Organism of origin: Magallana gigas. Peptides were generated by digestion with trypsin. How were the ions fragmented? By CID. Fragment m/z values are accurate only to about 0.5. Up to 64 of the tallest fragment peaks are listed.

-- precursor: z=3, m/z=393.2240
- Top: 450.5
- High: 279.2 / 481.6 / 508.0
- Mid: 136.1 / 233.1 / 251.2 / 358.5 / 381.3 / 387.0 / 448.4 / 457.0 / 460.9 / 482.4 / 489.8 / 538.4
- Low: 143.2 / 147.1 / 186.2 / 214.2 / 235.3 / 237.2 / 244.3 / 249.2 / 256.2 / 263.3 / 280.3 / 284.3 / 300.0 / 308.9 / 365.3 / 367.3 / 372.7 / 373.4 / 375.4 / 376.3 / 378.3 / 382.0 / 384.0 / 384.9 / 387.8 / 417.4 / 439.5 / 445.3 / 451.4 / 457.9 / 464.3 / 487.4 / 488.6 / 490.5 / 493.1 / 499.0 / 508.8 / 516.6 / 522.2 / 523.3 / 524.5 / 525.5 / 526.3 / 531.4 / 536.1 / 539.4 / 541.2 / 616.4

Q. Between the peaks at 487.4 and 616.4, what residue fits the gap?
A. The peaks are 129.0 apart, matching glutamate (E) with residue mass 129.0.

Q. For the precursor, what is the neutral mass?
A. Evaluating 3 × (m/z − 1.00728) gives 1176.650 Da.

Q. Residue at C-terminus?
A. Arginine, symbol R.

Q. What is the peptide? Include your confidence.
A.
1. YDLAVEALKR - 0.95

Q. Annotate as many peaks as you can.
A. a2+ 251.2, b2+ 279.2, y5++ 308.9, y6++ 358.5, y8++ 450.5, y4+ 487.4, y9++ 508.0, y5+ 616.4

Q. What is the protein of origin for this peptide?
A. Gamma-soluble NSF attachment protein (A0A8W8JUG2), residues 174 to 183.

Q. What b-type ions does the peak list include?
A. b2.